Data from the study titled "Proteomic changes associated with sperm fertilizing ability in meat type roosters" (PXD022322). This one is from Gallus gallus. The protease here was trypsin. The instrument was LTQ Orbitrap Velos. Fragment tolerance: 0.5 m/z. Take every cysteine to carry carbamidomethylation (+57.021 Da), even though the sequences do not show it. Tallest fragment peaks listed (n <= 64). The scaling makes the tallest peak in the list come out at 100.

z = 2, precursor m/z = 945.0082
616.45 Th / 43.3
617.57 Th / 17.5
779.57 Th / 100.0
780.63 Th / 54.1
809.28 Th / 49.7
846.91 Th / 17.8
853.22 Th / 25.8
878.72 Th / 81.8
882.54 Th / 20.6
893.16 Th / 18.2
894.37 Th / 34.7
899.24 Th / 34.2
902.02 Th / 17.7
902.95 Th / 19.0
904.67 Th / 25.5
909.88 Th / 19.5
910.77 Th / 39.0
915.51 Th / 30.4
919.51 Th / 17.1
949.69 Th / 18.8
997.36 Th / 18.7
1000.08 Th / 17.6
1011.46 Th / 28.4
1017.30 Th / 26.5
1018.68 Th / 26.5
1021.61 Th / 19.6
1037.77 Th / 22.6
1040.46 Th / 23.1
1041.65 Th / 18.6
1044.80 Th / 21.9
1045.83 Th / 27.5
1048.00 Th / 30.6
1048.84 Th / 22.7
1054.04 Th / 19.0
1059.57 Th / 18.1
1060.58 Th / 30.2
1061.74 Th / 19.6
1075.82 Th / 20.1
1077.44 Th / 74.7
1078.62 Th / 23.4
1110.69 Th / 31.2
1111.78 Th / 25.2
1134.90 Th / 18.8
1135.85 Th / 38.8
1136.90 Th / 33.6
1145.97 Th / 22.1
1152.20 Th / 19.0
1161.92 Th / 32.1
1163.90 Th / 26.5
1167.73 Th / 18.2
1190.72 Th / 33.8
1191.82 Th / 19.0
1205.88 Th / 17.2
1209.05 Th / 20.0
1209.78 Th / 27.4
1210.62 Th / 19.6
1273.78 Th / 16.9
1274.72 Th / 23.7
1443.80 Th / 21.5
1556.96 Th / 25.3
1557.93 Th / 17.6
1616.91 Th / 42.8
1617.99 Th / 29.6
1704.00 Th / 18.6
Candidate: GKSPEEALQAVYGLIEGK (secure, 99%)
PTMs: none
Calculated mass: 1887.9942 Da
Protein: Tubulin polymerization promoting protein family member 2 (TPPP2, A0A8V0YA00)
Peak annotations:
y(6): 616.45
y(6) M+1: 617.57
y(7): 779.57
y(7) M+1: 780.63
y(15)^2: 809.28
y(8): 878.72
y(9): 949.69
b(10): 1011.46
y(10)-18: 1059.57
y(10): 1077.44
y(10) M+1: 1078.62
b(11): 1110.69
b(11) M+1: 1111.78
y(11): 1190.72
y(11) M+1: 1191.82
b(12): 1273.78
b(14): 1443.80
b(15): 1556.96
b(15) M+1: 1557.93
y(15): 1616.91
y(15) M+1: 1617.99
y(16): 1704.00